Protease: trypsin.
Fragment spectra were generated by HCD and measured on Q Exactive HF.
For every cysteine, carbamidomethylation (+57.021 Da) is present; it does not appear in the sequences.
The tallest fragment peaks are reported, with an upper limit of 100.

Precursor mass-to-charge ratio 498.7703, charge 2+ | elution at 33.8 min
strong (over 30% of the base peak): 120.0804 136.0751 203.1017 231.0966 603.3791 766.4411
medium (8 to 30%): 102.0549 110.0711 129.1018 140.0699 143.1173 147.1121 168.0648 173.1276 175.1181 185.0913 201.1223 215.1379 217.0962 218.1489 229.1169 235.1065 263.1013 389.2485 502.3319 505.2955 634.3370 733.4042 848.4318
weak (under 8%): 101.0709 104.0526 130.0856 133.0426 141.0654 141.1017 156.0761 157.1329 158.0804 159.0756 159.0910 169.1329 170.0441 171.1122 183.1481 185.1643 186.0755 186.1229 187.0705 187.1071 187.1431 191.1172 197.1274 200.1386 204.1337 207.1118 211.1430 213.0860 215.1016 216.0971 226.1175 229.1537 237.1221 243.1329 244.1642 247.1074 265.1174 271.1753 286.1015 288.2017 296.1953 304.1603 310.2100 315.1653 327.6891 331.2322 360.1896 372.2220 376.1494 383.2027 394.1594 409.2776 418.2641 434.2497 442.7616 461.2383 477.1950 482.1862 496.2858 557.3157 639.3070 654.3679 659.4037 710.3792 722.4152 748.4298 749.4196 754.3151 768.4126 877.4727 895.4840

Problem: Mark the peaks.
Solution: 766.4411 -> y6 | 203.1017 -> a2 | 603.3791 -> y5 | 231.0966 -> b2 | 136.0751 -> imm. Y | 175.1181 -> y1 | 502.3319 -> y4 | 389.2485 -> y3 | 215.1379 -> internal TI | 102.0549 -> imm. E | 265.1174 -> internal YT | 197.1274 -> internal TI-H2O | 748.4298 -> y6-H2O | 895.4840 -> y7 | 213.0860 -> b2-H2O | 372.2220 -> y3-NH3 | 237.1221 -> internal YT-CO | 187.1431 -> internal TI-CO | 271.1753 -> y2-NH3 | 288.2017 -> y2 | 877.4727 -> y7-H2O | 247.1074 -> internal YT-H2O | 376.1494 -> b3-H2O | 394.1594 -> b3 | 477.1950 -> b4-H2O | 749.4196 -> y6-NH3

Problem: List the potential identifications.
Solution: TEYTITIR 99%